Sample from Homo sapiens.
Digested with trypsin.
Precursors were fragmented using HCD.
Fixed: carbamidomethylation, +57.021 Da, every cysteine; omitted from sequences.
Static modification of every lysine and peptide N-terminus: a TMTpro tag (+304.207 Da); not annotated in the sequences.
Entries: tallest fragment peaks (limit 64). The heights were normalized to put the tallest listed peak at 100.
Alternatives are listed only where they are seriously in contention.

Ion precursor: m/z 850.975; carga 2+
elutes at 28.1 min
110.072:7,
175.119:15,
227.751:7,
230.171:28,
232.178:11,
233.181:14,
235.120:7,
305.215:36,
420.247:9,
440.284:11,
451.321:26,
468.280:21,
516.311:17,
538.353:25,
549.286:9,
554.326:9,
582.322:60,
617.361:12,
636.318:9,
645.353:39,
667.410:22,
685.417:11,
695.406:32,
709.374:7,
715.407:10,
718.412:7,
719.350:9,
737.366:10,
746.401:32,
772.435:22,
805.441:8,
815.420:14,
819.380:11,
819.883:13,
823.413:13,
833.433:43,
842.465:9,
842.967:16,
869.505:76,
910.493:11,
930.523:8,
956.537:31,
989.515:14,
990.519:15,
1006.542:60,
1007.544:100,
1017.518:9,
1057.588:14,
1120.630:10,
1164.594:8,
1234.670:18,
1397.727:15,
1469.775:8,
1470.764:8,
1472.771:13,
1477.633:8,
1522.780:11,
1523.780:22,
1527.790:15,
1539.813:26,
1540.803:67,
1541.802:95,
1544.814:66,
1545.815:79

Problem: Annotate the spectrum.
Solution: b2 = 582.322; y10 = 1006.542; tag ion = 305.215; b3 = 695.406; y8 = 772.435; a3 = 667.410; b1 = 468.280; p-NH3 2+ iso1 = 842.967; y10-NH3 iso1 = 990.519; y1 = 175.119; y10-NH3 = 989.515; a1 = 440.284; y7 = 715.407; a2 = 554.326; p-NH3 2+ = 842.465; imm(H) = 110.072

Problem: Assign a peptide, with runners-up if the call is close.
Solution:
* YNIPHGPVVGSTR (very strong)

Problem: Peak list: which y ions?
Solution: y1, y7, y8 and y10.

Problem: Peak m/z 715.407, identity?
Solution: The peak at m/z 715.407 belongs to y7, i.e. the last 7 residues (PVVGSTR), charge 1+.

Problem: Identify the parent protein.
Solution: Emerin (EMD, P50402), residues 19 to 31.